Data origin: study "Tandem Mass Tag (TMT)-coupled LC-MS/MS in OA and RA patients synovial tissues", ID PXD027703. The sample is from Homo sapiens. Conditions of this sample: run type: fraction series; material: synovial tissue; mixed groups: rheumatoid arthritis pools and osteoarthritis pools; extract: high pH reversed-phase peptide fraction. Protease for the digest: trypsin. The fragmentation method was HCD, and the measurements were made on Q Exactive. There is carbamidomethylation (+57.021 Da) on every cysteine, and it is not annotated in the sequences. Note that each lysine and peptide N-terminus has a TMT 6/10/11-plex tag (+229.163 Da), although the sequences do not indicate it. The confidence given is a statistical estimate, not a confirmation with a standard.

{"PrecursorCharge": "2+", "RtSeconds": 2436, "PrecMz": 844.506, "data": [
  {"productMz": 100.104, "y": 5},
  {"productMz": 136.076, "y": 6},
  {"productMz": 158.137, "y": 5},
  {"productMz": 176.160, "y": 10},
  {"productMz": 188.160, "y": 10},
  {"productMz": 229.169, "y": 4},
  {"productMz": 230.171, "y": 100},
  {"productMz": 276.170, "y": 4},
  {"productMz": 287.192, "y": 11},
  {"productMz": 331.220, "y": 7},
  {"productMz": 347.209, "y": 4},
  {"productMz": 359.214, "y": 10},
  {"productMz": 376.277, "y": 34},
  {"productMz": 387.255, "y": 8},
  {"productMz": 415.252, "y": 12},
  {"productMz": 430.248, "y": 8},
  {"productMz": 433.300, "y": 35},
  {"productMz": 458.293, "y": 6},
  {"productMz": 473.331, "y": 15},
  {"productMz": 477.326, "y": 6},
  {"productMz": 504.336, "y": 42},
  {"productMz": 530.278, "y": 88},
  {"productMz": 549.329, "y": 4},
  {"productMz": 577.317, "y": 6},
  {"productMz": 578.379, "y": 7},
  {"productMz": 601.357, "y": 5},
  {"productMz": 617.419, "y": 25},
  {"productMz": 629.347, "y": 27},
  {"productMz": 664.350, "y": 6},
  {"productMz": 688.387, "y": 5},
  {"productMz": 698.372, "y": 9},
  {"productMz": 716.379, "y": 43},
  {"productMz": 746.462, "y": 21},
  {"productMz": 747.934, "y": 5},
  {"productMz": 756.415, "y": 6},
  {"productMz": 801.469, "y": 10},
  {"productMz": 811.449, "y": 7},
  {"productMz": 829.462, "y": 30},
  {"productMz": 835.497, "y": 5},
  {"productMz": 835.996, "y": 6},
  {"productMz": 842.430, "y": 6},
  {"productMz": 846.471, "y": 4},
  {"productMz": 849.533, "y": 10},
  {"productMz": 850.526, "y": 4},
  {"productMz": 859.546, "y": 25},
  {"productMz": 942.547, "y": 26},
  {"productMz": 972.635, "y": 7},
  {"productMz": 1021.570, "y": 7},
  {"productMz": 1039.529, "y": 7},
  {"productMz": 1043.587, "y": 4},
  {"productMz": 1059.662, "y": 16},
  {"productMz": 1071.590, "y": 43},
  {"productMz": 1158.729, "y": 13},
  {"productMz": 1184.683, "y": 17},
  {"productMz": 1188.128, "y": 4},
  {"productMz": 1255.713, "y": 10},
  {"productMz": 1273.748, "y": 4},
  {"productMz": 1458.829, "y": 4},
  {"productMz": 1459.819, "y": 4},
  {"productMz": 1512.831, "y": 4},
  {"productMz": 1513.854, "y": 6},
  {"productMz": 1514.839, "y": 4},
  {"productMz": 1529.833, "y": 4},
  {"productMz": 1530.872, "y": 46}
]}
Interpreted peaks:
y1	376.28
y2	433.30
y3	504.34
y4	617.42
y5	746.46
y6	859.55
y7	972.64
y8	1059.66
y9	1158.73
y10	1273.75
b1	287.19
b2	415.25
b3	530.28
b4	629.35
b5	716.38
b6	829.46
b7	942.55
b8	1071.59
b9	1184.68
b10	1255.71
b5-H2O	698.37
b6-H2O	811.45
a2	387.26
a5	688.39
a6	801.47
precursor-H2O++	835.50
precursor-NH3++	836.00
whole tag	230.17
Likeliest peptide: GQDVSILEIAGK
Chance of being right: 0.99
Lower-ranked matches: none in contention
Modifications: only the fixed ones; Elemental formula: C69[13C]8H132N16[15N]2O23; Intensity explained: 73%; Bonds covered: 11 of 11; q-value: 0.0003; From protein: Myomesin-2 (MYOM2, P54296); Stretches of unproven order: none